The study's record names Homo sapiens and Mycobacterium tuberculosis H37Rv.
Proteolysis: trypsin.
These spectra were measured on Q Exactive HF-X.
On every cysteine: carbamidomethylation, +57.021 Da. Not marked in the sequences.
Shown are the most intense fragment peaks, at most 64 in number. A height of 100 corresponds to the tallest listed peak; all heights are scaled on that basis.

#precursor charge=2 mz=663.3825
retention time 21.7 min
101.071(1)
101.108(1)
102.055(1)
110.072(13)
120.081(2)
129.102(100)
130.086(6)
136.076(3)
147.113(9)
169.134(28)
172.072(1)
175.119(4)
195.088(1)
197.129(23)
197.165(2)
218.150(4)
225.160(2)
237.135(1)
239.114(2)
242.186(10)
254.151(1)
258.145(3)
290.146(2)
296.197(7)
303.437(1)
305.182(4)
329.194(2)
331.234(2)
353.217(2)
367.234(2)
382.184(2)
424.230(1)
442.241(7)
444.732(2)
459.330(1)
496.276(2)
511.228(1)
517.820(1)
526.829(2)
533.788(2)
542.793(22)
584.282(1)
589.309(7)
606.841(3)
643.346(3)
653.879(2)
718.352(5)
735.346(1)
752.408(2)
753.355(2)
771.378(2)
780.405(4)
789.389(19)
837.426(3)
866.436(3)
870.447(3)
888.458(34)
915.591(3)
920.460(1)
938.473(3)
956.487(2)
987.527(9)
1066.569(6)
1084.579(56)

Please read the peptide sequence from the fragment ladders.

The 2+ precursor ion, m/z 663.3825, has neutral mass 1324.750 Da.

y series from the C-terminal end, starting value H2O + H+ (19.018):
y1 147.113: +128.095 = K
y3 305.182: +158.069 = a gap, perhaps A + S, or G + T
y4 442.241: +137.059 = H
y5 589.309: +147.068 = F
y6 718.352: +129.043 = E
y7 789.389: +71.037 = A
y8 888.458: +99.069 = V
y9 987.527: +99.069 = V
y10 1084.579: +97.052 = P
Gap from the last y ion to MH+: 241.18 = a gap, perhaps K + L/I

So far the sequence reads [241.18]PVVAEFH[158.069]K, with masses in place of the unread parts.

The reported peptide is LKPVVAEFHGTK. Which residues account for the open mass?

241.18: LK, 241.179 by calculation
158.069: GT, 158.069 by calculation
Total: 1324.750 Da calculated, 1324.750 Da from the precursor.

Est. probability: 0.99
Labelled peaks: 101.108 (immonium K) | 102.055 (immonium E) | 110.072 (immonium H) | 120.081 (immonium F) | 129.102 (y1-H2O) | 130.086 (y1-NH3) | 147.113 (y1) | 169.134 (int PV-CO) | 195.088 (int HG) | 197.129 (int PV) | 225.160 (b2-NH3) | 242.186 (b2) | 296.197 (b6-NH3^2) | 305.182 (y3) | 367.234 (int PVVA) | 424.230 (y4-H2O) | 442.241 (y4) | 444.732 (y8^2) | 496.276 (int PVVAE) | 533.788 (y10-H2O^2) | 542.793 (y10^2) | 589.309 (y5) | 606.841 (y11^2) | 643.346 (int PVVAEF) | 718.352 (y6) | 771.378 (y7-H2O) | 789.389 (y7) | 870.447 (y8-H2O) | 888.458 (y8) | 987.527 (y9) | 1066.569 (y10-H2O) | 1084.579 (y10)